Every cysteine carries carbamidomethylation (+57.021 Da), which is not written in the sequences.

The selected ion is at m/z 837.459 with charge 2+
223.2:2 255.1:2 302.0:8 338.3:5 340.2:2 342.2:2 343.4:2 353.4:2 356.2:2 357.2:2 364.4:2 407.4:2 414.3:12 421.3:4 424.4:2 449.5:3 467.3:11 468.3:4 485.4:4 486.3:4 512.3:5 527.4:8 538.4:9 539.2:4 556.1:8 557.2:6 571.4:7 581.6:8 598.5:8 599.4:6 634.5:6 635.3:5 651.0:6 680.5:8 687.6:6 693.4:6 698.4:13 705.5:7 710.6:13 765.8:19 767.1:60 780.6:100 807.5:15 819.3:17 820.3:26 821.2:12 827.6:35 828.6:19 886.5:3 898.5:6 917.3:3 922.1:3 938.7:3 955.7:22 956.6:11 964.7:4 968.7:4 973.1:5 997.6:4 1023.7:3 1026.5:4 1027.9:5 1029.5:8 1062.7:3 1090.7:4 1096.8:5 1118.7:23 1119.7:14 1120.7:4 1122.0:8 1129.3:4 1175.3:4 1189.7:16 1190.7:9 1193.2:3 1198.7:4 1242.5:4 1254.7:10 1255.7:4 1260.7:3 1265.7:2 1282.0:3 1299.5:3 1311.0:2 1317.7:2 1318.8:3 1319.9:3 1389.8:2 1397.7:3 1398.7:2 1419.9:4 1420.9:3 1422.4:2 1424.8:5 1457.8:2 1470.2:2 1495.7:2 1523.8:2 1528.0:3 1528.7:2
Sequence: (+26)-DLTEAYKTQALGPLK 0.80; or anything else 0.20
Precursor neutral mass: 1672.903 Da
Ions assigned:
338.3,b3-H2O
340.2,y3-NH3
356.2,b3
414.3,y4
467.3,b4-H2O
468.3,b4-H2O M+1
485.4,b4
527.4,y5
538.4,b5-H2O
539.2,b5-H2O M+1
598.5,y6
710.6,y13 2+
767.1,y14 2+
827.6,y8
938.7,y9-NH3
955.7,y9
956.6,y9 M+1
1118.7,y10
1119.7,y10 M+1
1189.7,y11
1190.7,y11 M+1
1260.7,b11
1317.7,b12
1318.8,y12
1319.9,y12 M+1
1397.7,b13-NH3
1398.7,b13-NH3 M+1
1419.9,y13
1420.9,y13 M+1
1528.0,b14

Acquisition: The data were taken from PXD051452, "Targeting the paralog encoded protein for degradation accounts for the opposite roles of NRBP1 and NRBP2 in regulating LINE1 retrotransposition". Taxon: Homo sapiens. Sample details: strain: MCF-7; material: cells; extract: immunoprecipitate, in-gel trypsin digest. Proteolysis was carried out with trypsin. Fragment tolerance: 0.5 m/z.